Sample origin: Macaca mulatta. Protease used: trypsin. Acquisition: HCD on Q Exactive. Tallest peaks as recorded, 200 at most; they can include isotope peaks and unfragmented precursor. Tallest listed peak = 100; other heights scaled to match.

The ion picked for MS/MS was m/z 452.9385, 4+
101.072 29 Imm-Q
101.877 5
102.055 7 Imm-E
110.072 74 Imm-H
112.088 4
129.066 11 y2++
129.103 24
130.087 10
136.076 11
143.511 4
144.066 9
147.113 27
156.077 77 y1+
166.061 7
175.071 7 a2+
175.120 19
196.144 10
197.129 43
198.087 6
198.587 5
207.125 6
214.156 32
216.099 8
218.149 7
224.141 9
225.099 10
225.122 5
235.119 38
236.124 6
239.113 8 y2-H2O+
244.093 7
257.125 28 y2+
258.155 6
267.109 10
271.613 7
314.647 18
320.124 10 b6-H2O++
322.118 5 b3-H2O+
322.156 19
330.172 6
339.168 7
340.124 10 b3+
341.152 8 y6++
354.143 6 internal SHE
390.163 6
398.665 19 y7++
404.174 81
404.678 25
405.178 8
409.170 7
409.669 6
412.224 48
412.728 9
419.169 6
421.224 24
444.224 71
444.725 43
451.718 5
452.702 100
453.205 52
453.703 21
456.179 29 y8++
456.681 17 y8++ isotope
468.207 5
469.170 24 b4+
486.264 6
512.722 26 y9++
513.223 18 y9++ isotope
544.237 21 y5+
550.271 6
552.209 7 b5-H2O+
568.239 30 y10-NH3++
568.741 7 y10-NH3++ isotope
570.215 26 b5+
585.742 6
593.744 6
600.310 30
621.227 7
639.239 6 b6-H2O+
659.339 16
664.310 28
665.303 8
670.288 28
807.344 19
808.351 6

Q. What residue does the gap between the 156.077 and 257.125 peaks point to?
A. Taking the difference yields 101.048, in agreement with threonine (T), residue mass 101.048.

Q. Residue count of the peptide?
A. Its length is 16 residues.

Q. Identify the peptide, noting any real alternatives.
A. DSHETSQLDDHSAETH
Est. probability: 99%
Runners-up: none found

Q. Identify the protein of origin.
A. Osteopontin isoform a (SPP1, F7F5M6), residues 223 to 238.

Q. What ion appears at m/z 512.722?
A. The signal at m/z 512.722 corresponds to y9++, namely the last 9 residues (LDDHSAETH), charge 2+.

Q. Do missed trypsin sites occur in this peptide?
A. Zero missed sites.